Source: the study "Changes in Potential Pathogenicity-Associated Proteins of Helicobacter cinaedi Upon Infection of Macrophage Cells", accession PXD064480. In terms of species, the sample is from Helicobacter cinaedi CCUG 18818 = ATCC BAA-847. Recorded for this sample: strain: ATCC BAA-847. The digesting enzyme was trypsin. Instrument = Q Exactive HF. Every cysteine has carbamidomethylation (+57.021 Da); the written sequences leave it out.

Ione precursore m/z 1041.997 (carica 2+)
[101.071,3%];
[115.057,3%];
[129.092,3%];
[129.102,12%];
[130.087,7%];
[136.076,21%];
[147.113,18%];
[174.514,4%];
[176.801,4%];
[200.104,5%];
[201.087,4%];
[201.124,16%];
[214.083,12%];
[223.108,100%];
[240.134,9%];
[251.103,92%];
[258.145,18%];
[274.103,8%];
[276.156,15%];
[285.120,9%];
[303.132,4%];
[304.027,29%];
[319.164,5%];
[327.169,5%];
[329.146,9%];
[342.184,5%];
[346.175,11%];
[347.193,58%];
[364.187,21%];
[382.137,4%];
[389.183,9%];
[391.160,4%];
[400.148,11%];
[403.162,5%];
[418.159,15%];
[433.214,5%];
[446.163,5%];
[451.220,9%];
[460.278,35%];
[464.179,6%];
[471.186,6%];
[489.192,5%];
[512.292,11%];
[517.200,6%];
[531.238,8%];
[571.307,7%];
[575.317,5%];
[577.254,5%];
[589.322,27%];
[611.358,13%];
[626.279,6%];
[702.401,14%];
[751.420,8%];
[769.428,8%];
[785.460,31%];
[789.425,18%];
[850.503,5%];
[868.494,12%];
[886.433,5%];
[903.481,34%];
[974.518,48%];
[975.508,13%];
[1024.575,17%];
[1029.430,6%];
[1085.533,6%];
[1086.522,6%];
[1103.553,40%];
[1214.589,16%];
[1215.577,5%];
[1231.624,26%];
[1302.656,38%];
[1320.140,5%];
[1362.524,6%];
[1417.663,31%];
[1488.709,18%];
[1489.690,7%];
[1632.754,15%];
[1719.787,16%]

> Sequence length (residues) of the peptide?
20 residues long.

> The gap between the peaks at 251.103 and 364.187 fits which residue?
gap=113.084; residue=leucine or isoleucine (L/I); residue mass=113.084

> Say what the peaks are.
101.071 -> Imm-Q, 129.102 -> y1-H2O+, 130.087 -> y1-NH3+, 136.076 -> Imm-Y, 147.113 -> y1+, 200.104 -> internal AQ, 201.087 -> internal EA, 201.124 -> internal LS, 223.108 -> a2+, 251.103 -> b2+, 258.145 -> y2-H2O+, 274.103 -> internal SAD, 276.156 -> y2+, 303.132 -> internal SGSA, 329.146 -> internal AQE, 346.175 -> b3-H2O+, 347.193 -> y3+, 364.187 -> b3+, 433.214 -> b4-H2O+, 451.220 -> b4+, 460.278 -> y4+, 571.307 -> y5-H2O+, 577.254 -> b6-H2O+, 589.322 -> y5+, 702.401 -> y6+, 789.425 -> y7+, 903.481 -> y8+, 974.518 -> y9+, 1085.533 -> y10-H2O+, 1086.522 -> y10-NH3+, 1103.553 -> y10+, 1214.589 -> y11-NH3+, 1231.624 -> y11+, 1302.656 -> y12+, 1417.663 -> y13+, 1488.709 -> y14+, 1632.754 -> y16+, 1719.787 -> y17+

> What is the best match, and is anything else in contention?
SYLSGSADAQEANSLEIAEK, 0.99

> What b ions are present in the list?
b2, b3 and b4.

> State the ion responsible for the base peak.
Peak at m/z 223.108, assigned a2+: the first 2 residues (SY), charge 1+, minus CO.

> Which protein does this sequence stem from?
Molybdopterin synthase catalytic subunit (HCCG_01477, A0ABN0BBP5), residues 74 to 93; the same sequence is also encoded elsewhere (other genes: 1).

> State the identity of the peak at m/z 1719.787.
The signal at m/z 1719.787 is annotated y17+: the last 17 residues (SGSADAQEANSLEIAEK), charge 1+.